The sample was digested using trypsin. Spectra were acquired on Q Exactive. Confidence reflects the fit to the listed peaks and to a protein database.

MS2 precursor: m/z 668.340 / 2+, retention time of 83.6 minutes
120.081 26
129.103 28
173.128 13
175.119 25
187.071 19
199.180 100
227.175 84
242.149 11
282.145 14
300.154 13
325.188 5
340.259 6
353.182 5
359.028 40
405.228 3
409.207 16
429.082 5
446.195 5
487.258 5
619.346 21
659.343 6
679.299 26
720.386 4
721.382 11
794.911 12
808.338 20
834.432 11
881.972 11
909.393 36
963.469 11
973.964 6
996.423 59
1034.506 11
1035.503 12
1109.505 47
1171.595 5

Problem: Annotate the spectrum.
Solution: 175.12: y1+, 199.18: a2+, 227.18: b2+, 340.26: b3+, 405.23: y3+, 446.20: y7-H2O++, 659.34: precursor-H2O++, 679.30: y5+, 808.34: y6+, 909.39: y7+, 996.42: y8+, 1109.51: y9+

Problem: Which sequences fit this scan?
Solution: {"LLLSTENC[+57.0215]MVR": "99%"}

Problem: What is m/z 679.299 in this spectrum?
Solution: Peak m/z 679.299 -> y5+: the last 5 residues (NCMVR), charge 1+.